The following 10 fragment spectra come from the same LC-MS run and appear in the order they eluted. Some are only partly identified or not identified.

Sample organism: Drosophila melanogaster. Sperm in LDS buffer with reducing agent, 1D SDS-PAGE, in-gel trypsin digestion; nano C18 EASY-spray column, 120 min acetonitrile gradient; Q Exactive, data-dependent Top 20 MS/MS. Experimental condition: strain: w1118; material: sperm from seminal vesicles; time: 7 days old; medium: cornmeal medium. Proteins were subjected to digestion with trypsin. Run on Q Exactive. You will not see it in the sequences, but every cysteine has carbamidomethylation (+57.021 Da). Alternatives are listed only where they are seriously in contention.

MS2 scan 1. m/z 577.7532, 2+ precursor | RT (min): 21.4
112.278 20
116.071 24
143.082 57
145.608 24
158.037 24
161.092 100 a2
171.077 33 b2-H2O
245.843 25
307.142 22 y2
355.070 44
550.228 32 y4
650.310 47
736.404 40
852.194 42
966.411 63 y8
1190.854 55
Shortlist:
  STSTEVNECK: 85%
Mods: only the fixed ones
Precursor mass error: -0.2 ppm
Protein match: Laminin subunit gamma-1 (LanB2, P15215)
Neutral mass: 1153.492 Da

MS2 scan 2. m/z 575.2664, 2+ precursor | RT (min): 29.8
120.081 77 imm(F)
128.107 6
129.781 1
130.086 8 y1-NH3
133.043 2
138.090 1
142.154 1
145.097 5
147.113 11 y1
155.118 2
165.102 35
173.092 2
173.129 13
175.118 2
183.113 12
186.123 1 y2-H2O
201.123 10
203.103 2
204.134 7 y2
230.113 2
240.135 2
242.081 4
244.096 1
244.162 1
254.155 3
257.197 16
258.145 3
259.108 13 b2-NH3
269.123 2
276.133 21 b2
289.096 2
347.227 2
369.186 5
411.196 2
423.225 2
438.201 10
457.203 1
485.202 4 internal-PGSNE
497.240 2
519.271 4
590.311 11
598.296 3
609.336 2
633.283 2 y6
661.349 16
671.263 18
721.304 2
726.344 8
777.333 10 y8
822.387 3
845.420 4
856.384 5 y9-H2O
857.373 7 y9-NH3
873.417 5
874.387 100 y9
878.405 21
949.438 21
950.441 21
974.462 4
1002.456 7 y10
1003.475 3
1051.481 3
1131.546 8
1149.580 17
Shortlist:
  FQPGSNEADGK: 80%
Neutral mass: 1148.518 Da

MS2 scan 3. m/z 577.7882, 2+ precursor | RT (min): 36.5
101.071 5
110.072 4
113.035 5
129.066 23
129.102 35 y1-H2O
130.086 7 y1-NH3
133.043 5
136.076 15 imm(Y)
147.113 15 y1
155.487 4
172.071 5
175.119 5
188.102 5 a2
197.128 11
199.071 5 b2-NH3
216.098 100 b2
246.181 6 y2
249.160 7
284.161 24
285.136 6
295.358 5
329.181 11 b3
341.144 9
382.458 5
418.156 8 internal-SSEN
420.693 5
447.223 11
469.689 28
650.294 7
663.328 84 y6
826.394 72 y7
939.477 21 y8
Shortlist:
  TNLYSSENVK: 90%
Mods: none
Precursor mass error: +0.3 ppm
Neutral mass: 1153.562 Da

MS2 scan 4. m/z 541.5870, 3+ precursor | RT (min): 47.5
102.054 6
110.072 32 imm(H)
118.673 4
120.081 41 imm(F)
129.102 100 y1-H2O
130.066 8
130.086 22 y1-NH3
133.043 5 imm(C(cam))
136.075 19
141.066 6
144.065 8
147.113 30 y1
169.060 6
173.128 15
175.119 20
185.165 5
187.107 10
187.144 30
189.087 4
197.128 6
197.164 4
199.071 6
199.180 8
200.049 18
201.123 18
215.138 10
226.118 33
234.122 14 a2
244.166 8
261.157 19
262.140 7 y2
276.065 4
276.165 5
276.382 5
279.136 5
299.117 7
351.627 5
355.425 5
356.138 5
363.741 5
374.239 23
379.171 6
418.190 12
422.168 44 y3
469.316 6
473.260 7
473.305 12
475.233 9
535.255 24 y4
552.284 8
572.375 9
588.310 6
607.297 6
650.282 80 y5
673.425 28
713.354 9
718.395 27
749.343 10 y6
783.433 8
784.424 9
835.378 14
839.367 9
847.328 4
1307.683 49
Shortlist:
  NFVHSTSTVDICDK: 90%
Mods: only the fixed ones
Precursor mass error: -0.9 ppm
Protein match: Presequence protease, mitochondrial (CG3107, Q9V9E3)
Neutral mass: 1621.739 Da

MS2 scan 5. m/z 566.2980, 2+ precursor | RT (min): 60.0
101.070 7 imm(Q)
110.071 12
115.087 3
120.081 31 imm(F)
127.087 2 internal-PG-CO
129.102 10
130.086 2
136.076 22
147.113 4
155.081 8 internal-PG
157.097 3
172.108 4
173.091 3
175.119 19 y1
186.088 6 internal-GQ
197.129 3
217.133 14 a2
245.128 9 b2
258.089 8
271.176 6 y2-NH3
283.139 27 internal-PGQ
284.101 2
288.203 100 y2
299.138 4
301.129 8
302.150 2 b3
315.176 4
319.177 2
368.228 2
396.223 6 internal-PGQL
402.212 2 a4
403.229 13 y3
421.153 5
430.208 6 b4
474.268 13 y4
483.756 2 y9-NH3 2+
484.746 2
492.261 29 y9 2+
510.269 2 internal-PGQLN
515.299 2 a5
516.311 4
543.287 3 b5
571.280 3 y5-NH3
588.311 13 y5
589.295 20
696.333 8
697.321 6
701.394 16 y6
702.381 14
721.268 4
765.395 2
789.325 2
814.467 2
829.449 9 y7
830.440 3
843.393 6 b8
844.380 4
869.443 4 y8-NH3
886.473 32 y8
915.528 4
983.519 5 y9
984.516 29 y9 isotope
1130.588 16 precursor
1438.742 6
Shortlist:
  FPGQLNADLR isolated at M+1: 90%
Mods: none
Neutral mass: 1130.581 Da (M+1 peak)

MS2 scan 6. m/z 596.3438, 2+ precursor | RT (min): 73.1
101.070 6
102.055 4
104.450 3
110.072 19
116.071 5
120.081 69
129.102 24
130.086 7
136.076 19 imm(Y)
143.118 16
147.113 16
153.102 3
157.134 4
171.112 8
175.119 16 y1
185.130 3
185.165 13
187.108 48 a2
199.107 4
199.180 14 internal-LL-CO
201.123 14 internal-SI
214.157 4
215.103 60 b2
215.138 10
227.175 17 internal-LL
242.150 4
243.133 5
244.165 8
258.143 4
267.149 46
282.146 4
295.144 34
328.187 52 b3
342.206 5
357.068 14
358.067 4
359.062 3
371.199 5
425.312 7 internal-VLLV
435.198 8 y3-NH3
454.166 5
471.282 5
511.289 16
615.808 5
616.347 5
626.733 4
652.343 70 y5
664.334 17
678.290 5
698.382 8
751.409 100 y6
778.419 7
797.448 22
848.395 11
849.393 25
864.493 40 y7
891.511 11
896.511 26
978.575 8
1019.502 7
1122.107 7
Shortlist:
  DVLLVSINYR: 65%
Neutral mass: 1190.673 Da

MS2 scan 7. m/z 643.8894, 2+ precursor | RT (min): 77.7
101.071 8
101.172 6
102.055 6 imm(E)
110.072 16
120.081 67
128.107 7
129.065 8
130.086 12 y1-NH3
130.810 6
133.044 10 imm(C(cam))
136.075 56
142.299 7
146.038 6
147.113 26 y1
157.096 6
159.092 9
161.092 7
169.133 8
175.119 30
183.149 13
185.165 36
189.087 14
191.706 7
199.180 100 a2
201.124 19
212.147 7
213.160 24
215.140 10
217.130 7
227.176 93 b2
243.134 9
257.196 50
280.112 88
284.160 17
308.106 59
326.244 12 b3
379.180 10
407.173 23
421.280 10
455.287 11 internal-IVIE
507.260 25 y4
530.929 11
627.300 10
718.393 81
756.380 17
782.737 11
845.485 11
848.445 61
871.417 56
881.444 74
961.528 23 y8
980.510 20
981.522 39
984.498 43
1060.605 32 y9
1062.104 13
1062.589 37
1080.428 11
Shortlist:
  LIVIEIVCVTK: 80%
Neutral mass: 1285.764 Da

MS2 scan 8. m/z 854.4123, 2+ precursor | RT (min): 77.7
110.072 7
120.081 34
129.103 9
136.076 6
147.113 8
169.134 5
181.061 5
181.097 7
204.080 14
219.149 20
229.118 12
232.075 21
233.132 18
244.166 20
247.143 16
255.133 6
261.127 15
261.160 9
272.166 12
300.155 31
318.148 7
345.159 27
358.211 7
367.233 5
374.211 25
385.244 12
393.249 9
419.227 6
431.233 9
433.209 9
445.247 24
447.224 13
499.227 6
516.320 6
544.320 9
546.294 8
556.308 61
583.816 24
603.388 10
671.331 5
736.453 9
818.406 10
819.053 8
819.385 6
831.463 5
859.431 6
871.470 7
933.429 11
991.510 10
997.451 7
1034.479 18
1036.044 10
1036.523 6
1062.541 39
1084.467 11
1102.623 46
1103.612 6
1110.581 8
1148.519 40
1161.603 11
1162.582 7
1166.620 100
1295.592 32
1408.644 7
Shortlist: no confident match
Neutral mass: 1706.810 Da
Several fragments fit a peptide of similar m/z: FVADLVACNNPIFVK (2+, m/z 853.95): 147.113 is y1 | 247.143 is b2 | 393.249 is y3 | 433.209 is b4 | 546.294 is b5 | 603.388 is y5 | 1062.541 is y9 | 1161.603 is y10

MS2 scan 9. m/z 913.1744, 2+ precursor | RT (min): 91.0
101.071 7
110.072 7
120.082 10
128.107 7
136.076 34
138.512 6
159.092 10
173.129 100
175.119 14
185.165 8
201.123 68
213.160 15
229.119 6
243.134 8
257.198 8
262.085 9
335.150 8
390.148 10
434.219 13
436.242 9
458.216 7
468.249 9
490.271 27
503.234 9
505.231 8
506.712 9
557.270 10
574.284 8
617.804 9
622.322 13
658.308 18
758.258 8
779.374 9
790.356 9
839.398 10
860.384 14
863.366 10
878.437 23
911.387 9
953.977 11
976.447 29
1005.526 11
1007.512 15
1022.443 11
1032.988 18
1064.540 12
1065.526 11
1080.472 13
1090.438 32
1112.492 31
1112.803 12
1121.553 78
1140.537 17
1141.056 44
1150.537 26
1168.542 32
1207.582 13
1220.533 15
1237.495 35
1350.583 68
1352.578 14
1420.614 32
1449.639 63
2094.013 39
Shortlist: none found
Neutral mass: 1824.334 Da

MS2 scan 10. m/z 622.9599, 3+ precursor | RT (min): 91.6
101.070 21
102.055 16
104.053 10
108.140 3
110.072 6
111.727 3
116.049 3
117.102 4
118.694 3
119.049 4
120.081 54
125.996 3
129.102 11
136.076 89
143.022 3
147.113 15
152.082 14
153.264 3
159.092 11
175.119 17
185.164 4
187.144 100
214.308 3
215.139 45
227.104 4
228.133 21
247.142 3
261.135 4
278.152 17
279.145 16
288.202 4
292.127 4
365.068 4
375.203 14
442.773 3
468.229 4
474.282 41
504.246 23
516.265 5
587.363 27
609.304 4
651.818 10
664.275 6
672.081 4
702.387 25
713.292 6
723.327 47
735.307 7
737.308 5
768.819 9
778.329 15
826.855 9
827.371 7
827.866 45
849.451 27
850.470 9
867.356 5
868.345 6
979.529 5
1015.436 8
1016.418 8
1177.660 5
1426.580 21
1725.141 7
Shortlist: no confident match
Neutral mass: 1865.858 Da